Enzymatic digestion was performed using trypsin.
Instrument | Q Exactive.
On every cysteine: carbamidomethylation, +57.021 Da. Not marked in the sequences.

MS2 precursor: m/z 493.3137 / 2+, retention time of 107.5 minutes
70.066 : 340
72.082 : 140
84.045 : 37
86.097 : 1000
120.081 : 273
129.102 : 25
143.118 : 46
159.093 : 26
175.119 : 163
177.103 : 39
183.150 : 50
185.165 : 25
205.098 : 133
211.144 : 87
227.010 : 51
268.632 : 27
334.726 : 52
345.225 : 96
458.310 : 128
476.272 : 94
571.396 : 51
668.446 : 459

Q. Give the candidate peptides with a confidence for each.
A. FGLPLIGLR
Confidence: 99%

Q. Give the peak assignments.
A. Imm-L/I = 86.10, y6 = 668.45, Imm-P = 70.07, Imm-F = 120.08, y1 = 175.12, b2 = 205.10, y4 = 458.31, y3 = 345.23, internal LP = 211.14, y6++ = 334.73, y5 = 571.40, internal LP-CO = 183.15, a2 = 177.10